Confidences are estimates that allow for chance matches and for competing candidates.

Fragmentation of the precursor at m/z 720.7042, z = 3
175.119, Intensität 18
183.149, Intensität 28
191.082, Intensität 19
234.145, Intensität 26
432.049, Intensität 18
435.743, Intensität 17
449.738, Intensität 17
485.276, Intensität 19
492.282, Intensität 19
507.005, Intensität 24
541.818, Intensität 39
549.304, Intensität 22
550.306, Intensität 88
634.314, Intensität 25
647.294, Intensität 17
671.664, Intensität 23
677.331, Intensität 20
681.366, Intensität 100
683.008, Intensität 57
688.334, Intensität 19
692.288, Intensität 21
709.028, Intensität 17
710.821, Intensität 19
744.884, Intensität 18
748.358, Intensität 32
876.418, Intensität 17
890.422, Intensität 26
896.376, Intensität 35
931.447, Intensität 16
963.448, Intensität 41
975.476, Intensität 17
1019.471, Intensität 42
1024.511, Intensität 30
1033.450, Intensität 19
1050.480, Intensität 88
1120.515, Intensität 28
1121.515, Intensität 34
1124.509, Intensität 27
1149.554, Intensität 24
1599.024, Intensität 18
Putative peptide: IPSDM[+15.9949]KPLLVSSQNNTANSK - 99%
PTMs: oxidation on M5
Molecular formula: C90H154N26O33S
Intensity explained: 35%
Bond coverage: 11 of 19
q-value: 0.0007
Protein match: Nucleosome-remodeling factor subunit NURF301 (E(bx), Q9W0T1)
Neutral mass: 2159.091 Da
Interpreted peaks: 183.149 -> a2; 234.145 -> y2; 449.738 -> b8^2; 634.314 -> y6; 683.008 -> y19^3; 688.334 -> b6; 748.358 -> y7; 876.418 -> y8; 963.448 -> y9; 975.476 -> y18^2; 1033.450 -> y10-NH3; 1050.480 -> y10; 1149.554 -> y11

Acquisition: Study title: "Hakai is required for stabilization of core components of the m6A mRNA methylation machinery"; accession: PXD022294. The sample was obtained from Drosophila melanogaster. Conditions of this sample: strain: S2R+; material: cells; genotype: control knockdown (lacZ dsRNA). The sample was digested using trypsin. Which instrument and fragmentation? Q Exactive Plus and HCD.